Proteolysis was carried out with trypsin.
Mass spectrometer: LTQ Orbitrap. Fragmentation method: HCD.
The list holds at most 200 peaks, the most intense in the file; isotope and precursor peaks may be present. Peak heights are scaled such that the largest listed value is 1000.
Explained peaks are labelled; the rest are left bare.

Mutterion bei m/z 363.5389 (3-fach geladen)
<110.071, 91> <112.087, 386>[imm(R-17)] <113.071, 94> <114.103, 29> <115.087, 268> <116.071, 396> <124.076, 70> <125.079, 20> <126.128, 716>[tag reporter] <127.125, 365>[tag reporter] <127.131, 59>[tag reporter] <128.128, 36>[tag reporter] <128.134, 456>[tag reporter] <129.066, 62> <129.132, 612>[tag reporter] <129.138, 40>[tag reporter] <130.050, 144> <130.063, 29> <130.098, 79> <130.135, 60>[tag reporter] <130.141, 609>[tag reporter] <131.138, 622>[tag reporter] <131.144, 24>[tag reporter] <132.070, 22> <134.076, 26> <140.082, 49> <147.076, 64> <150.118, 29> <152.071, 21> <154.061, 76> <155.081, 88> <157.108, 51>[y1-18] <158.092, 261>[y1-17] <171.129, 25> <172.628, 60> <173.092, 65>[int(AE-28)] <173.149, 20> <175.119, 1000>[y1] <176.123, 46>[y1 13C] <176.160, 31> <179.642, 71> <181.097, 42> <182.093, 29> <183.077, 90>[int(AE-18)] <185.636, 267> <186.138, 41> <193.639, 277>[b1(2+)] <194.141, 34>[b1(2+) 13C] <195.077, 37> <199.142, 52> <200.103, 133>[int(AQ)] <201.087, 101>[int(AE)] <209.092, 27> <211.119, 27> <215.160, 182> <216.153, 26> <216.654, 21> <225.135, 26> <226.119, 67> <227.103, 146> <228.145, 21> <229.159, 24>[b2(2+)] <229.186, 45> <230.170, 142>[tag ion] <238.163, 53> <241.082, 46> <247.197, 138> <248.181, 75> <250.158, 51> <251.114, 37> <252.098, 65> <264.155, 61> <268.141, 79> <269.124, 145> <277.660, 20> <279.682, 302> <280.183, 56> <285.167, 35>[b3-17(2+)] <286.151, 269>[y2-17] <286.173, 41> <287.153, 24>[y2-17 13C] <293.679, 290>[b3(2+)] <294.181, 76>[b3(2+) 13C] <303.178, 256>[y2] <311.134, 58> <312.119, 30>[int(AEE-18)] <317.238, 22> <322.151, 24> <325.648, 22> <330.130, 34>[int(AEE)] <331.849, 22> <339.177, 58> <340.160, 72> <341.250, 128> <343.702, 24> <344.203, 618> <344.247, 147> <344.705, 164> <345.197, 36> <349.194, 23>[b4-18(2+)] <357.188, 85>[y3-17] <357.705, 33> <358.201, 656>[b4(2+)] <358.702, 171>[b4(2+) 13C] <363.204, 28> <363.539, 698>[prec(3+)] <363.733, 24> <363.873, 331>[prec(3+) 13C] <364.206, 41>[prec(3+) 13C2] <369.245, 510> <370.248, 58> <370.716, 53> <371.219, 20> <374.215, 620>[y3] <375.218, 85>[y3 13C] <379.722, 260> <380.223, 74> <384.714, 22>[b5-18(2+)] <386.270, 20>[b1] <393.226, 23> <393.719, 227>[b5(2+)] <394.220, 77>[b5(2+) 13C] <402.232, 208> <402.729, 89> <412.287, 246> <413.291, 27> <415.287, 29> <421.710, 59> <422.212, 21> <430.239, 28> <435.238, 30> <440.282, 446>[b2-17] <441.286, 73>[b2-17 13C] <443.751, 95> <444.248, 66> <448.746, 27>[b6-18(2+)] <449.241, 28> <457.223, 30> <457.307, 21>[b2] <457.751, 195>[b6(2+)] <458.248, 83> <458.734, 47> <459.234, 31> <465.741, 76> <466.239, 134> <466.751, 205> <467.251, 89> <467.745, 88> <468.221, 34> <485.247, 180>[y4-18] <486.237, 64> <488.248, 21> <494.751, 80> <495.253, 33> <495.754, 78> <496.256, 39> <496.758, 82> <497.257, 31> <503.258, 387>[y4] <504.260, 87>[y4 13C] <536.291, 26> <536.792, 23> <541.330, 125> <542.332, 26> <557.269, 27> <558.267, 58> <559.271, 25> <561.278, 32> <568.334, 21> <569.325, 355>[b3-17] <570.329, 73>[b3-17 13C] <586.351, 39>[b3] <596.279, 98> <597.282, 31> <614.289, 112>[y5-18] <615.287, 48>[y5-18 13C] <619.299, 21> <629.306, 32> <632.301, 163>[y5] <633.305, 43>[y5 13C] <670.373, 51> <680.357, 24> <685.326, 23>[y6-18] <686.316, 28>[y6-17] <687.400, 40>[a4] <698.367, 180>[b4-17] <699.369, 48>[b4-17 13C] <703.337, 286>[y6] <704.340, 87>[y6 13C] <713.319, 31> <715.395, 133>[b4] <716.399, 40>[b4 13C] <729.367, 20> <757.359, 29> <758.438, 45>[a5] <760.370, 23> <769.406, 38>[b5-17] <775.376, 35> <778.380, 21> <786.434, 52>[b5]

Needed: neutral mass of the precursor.
Mass (neutral) 1087.595 Da, computed as (m/z − 1.00728) × 3.

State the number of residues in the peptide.
7 amino acid residues.

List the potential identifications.
[TMT6plex]-RAEEAQR
Estimated probability: 0.99
Other contenders: n/a

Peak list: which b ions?
b1, b2, b3, b4, b5 and b6.

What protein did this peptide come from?
Drebrin-like protein (DBNL, Q9UJU6), residues 197 to 203.

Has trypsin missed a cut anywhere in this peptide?
It contains 1, located after R1.